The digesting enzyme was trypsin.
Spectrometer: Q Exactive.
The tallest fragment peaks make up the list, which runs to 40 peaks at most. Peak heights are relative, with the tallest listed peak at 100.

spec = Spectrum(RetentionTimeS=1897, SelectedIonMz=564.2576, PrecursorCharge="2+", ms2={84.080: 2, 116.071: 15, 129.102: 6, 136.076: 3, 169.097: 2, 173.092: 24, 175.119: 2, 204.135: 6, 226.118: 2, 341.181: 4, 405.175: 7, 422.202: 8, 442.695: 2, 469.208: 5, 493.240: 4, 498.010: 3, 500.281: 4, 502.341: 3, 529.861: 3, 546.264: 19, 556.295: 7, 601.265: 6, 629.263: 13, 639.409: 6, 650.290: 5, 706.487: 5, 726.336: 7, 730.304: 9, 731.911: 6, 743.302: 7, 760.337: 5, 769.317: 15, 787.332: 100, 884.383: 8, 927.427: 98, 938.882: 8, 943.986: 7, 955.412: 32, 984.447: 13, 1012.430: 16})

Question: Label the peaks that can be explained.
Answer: y1 +P = 116.071, y2 +G = 173.092, y4 +PA = 341.181, b6 = 629.263, b7 +T = 730.304, b8 +G = 787.332, b9 +P = 884.383, b9++ = 442.695, b10 +A = 955.412, b11 +G = 1012.430, y3-H2O = 226.118, b8-H2O = 769.317, b10-H2O++ = 469.208, a6 = 601.265, a10 = 927.427, a11 = 984.447, internal PA = 169.097

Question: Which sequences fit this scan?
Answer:
- NGDRGETGPAGP | 99%

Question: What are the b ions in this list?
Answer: b6, b7, b8, b9, b10 and b11.

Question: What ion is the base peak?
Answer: You are looking at b8 at m/z 787.332, which corresponds to the first 8 residues (NGDRGETG), charge 1+.

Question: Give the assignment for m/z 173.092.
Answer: Assignment for m/z 173.092: y2, i.e. the last 2 residues (GP), charge 1+.

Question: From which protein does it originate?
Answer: Collagen alpha-1(I) chain (Col1a1, P11087), residues 1052 to 1063.